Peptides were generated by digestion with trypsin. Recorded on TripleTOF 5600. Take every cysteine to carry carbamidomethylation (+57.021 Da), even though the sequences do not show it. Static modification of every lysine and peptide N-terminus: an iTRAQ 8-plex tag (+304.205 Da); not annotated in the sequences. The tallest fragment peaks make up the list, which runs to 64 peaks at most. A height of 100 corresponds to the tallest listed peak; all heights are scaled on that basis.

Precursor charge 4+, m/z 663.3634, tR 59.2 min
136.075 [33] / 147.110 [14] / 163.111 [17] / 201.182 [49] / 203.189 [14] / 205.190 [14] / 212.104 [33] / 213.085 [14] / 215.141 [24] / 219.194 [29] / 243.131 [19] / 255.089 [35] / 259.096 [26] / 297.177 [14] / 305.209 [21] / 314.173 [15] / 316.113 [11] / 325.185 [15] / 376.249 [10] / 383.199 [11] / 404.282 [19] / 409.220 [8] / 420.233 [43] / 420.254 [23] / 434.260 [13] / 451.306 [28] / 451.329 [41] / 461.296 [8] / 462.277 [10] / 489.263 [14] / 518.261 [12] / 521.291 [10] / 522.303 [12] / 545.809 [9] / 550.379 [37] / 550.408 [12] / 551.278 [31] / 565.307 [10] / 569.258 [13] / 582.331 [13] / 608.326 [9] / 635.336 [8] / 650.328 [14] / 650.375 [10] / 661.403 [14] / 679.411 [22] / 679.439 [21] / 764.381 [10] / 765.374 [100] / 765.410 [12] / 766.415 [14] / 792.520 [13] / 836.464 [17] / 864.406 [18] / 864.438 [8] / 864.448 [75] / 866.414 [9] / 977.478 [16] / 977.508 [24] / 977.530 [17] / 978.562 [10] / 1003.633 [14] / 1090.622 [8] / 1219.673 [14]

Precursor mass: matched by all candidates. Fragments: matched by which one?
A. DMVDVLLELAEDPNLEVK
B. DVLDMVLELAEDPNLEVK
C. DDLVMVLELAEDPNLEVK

The peptide is DMVDVLLELAEDPNLEVK (A).

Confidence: 99%
Assigned peaks: 314.17 int. VDV, 316.11 int. AED, 325.19 int. PNL, 420.23 b1, 550.38 y2, 551.28 b2, 679.44 y3, 765.37 b4, 792.52 y4, 864.45 b5, 977.53 b6, 1090.62 b7, 1219.67 b8